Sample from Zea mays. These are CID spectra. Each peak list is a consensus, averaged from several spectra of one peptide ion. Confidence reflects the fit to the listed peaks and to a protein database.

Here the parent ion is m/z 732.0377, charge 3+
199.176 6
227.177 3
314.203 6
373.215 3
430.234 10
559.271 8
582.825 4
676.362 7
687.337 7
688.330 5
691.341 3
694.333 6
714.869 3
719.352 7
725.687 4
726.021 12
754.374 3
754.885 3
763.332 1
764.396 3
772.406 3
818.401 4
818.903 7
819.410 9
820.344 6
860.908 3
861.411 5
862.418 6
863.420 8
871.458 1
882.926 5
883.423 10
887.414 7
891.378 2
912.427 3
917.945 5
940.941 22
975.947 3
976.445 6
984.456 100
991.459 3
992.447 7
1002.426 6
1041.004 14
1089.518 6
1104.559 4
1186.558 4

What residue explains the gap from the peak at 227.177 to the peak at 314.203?
The two peaks differ by 87.026; this matches serine (S), residue mass 87.032.

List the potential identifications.
* LLSDESLLHAIDEAQEGPTR: firm

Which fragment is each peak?
199.176 (a2), 227.177 (b2), 314.203 (b3), 373.215 (y3), 430.234 (y4), 559.271 (y5), 687.337 (y6), 688.330 (y6 iso1), 694.333 (y19 3+), 726.021 (p-H2O 3+), 754.374 (b14 2+), 754.885 (b14 2+ iso1), 818.401 (b15 2+), 818.903 (y15 2+), 819.410 (y15 2+ iso1), 871.458 (b8), 882.926 (b16 2+), 883.423 (y16 2+), 887.414 (y8), 940.941 (y17 2+), 975.947 (y18-NH3 2+), 976.445 (y18-NH3 2+ iso1), 984.456 (y18 2+), 1002.426 (y9), 1041.004 (y19 2+), 1186.558 (y11)